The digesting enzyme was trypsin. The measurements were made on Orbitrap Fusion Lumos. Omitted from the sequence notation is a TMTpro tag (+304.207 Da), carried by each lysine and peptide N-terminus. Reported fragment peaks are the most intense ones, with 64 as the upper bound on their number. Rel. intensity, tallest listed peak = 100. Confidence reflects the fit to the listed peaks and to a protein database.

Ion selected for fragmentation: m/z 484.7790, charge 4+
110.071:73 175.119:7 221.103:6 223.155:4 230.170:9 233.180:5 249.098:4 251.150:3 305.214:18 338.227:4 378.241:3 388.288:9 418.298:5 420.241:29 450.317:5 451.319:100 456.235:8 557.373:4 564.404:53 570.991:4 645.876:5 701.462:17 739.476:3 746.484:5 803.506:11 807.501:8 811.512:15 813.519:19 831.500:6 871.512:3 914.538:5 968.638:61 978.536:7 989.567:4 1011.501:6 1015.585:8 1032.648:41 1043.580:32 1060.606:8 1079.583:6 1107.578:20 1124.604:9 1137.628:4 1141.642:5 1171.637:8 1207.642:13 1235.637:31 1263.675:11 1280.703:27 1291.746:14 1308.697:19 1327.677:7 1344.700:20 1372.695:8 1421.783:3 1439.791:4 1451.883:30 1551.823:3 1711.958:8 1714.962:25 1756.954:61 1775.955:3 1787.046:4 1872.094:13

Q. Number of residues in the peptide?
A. Length: 10 residues.

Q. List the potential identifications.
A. LREQM[Oxidation]EQHLK (very strong, 99%)

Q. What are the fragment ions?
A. y1 451.319, Imm-H 110.071, y2 564.404, b6-CH4SO 1043.580, b7 1235.637, y8-H2O 1344.700, b6 1107.578, b8-CH4SO 1308.697, intact tag 305.214, y3 701.462, y4-H2O 811.512, a7 1207.642, a4 803.506, b7-CH4SO 1171.637, b8 1372.695, b5 978.536, b4 831.500, a6 1079.583, b5-CH4SO 914.538, b1 418.298, b2-NH3 557.373, b9-CH4SO 1421.783

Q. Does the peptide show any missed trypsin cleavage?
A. Total missed: 1 (after R2).